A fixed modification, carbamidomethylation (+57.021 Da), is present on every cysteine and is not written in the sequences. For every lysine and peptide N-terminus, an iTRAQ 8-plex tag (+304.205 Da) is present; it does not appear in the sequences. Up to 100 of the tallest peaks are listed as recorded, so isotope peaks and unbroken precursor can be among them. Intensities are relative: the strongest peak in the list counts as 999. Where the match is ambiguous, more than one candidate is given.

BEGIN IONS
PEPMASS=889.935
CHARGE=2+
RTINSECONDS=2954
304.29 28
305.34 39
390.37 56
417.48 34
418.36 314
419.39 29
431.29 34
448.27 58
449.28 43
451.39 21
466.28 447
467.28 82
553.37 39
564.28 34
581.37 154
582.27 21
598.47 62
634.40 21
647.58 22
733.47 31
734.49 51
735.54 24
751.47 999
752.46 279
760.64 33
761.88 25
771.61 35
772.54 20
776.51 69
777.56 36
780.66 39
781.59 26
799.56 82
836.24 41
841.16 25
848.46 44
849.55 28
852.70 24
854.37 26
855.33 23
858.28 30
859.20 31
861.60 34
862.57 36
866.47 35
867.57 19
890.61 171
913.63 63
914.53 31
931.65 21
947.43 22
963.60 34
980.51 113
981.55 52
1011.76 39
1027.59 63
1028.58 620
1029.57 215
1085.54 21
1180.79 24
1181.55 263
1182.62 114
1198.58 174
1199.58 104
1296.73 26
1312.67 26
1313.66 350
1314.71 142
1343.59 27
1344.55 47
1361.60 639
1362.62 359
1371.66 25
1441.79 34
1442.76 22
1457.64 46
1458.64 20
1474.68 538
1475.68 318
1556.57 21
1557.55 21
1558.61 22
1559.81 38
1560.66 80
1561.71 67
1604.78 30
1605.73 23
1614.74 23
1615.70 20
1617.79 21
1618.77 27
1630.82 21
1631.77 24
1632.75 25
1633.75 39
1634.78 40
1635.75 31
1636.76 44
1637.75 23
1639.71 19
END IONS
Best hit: IYW(diox)NDGLDQYR
Confidence: 90%
Formula: C73[13C]7H115N20[15N]O25 | Observed mass: 1777.855 Da | Residues the ladder does not order: L7-D8
Explained peaks: y3 466.28 | y6 751.47 | y7 866.47 | y8 980.51 | y9 1198.58 | y10 1361.60 | b1 418.36 | b3 799.56 | b4 913.63 | b5 1028.58 | b6 1085.54 | b8 1313.66 | b9 1441.79 | b10 1604.78 | y3-H2O 448.27 | y4-NH3 564.28 | y6-H2O 733.47 | y6-NH3 734.49 | y7-H2O 848.46 | y10-H2O 1343.59 | b8-NH3 1296.73 | a1 390.37 | a2 553.37 | y4 or b2 581.37 | y9-NH3 or b7-NH3 1181.55 | b1 M+1 419.39 | y3 M+1 467.28 | y6-NH3 M+1 735.54 | y6 M+1 752.46 | y7-H2O M+1 849.55 | y7 M+1 867.57 | b4 M+1 914.53 | y8 M+1 981.55 | b5 M+1 1029.57 | y9 M+1 1199.58 | b8 M+1 1314.71 | y10 M+1 1362.62 | b9 M+1 1442.76 | b10 M+1 1605.73

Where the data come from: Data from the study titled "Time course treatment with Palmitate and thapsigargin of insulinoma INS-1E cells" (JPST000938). Organism(s): Rattus rattus. Experimental condition: material: INS-1E insulinoma cells; strain: INS-1E. Proteins were proteolysed with trypsin. The instrument in this experiment was LTQ Orbitrap Velos; ions were fragmented by CID. Low-resolution MS/MS; allow 0.5 m/z on fragment masses.